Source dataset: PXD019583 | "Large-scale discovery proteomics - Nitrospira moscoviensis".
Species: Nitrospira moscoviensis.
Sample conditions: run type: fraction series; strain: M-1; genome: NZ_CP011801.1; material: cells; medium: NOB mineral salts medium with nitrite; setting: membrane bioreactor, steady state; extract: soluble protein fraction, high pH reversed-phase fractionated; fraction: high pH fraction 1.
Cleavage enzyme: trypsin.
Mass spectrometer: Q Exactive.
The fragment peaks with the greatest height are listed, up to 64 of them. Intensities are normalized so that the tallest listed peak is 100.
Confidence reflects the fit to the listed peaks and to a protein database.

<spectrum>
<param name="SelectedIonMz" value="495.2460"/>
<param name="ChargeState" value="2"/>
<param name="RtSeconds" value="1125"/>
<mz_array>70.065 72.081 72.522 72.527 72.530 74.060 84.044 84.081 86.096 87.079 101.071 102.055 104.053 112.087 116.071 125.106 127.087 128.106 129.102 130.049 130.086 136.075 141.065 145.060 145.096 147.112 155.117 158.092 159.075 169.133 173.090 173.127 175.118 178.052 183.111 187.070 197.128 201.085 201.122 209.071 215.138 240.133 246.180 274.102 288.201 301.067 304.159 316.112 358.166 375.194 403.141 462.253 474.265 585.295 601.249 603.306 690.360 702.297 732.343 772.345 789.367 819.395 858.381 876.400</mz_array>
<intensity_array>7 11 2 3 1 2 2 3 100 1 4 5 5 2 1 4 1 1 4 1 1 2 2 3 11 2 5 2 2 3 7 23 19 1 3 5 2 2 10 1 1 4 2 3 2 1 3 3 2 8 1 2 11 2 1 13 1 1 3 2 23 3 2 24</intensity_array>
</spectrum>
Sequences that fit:
  LSGEEVAER	0.99
Modifications: none; Intensity explained: 77%; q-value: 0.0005; Observed mass: 988.477 Da
Fragment ions:
86.096	imm(L/I)
876.400	y8+
173.127	a2+
789.367	y7+
175.118	y1+
603.306	y5+
474.265	y4+
72.081	imm(V)
201.122	b2+
375.194	y3+
173.090	AE-CO internal
187.070	GE internal
102.055	imm(E)
240.133	b3-H2O+
274.102	SGE internal
304.159	y2+
145.060	SG internal
732.343	y6+
316.112	GEE internal
183.111	b2-H2O+
159.075	GE-CO internal
358.166	y3-NH3+
84.044	imm(E-H2O)
112.087	imm(R-NH3)
158.092	y1-NH3+
201.085	AE internal
585.295	y5-H2O+
772.345	y7-NH3+
403.141	SGEE internal